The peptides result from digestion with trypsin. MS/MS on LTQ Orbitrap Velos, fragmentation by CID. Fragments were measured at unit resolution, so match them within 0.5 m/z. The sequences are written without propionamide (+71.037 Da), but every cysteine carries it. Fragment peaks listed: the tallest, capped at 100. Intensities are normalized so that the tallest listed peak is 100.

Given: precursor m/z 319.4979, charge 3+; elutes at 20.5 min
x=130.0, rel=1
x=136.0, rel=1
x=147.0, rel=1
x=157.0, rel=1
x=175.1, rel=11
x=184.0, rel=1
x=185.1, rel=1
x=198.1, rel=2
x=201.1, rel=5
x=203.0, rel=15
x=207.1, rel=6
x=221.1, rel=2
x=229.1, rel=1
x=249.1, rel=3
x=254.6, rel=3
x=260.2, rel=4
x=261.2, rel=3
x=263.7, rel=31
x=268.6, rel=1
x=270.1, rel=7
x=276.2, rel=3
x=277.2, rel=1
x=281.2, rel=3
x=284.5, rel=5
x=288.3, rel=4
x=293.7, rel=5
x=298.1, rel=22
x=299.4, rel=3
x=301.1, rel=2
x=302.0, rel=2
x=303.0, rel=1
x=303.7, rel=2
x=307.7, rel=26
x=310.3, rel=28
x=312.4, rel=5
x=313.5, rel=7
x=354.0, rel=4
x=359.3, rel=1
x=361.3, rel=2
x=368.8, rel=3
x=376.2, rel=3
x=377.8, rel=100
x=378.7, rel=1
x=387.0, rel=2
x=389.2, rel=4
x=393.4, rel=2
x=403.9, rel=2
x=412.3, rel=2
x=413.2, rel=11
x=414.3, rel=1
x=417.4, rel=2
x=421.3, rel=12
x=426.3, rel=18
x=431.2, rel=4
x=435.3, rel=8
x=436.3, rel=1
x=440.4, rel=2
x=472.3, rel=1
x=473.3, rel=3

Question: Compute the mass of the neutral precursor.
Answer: Result 955.472 Da; calc: (m/z − 1.00728) × 3.

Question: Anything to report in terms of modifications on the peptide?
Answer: None to report.

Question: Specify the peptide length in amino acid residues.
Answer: The peptide is 8 residues long.

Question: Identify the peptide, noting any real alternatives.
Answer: DSLDIHTR (prob. 99%)

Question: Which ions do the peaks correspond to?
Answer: y1 or a2 = 175.1, b2 = 203.0, y4^2+ = 263.7, y2 = 276.2, b3-H2O = 298.1, y6^2+ = 377.8, y3 = 413.2, y3 isotope = 414.3, y7^2+ = 421.3, b4 = 431.2

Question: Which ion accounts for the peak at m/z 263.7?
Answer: m/z 263.7 = y4^2+; the last 4 residues (IHTR), charge 2+.

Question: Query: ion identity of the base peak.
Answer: Ion: y6^2+. m/z: 377.8. Corresponds to the last 6 residues (LDIHTR), charge 2+.

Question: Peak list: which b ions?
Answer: b2 and b4.